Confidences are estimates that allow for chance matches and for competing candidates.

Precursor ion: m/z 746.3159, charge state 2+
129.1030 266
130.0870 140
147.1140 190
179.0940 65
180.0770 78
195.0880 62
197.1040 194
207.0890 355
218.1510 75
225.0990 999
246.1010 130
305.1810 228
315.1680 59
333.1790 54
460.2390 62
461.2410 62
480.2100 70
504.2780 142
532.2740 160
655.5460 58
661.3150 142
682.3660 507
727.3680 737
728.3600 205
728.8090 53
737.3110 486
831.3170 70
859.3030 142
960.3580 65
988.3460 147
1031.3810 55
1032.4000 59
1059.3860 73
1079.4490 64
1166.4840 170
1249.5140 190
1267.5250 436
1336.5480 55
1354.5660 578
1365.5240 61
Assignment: HSTSSTDDEAQS[+27.9949]AK 90%
Modified residues: formylation on S12 | Elemental formula: C57H90N18O29 | Calculated mass: 1490.6121 Da
Marked peaks: b2+ 225.0990, y13+ 1354.5660, p-H2O++ 737.3110, y12+ 1267.5250, b2-H2O+ 207.0890, y1-H2O+ 129.1030, a2+ 197.1040, y12-H2O+ 1249.5140, y1+ 147.1140, y11+ 1166.4840, y5+ 532.2740, y6+ 661.3150, y1-NH3+ 130.0870, y2+ 218.1510, b8+ 831.3170, b9+ 960.3580, y10+ 1079.4490, y4+ 461.2410, y3-H2O+ 315.1680, b10+ 1031.3810, y13-H2O+ 1336.5480, y3+ 333.1790

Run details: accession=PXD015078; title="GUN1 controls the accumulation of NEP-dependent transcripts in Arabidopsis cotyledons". Organism(s): Arabidopsis thaliana. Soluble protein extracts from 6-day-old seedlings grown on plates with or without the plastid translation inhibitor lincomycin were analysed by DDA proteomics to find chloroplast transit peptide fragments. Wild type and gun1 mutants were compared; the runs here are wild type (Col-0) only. Recorded for this sample: strain: Col-0; genotype: wild type; material: seedlings (cotyledons); treatment: none (no lincomycin); time: 6 days after sowing; extract: soluble protein fraction. The proteins were cleaved with trypsin. Tandem mass spectra were obtained on Q Exactive.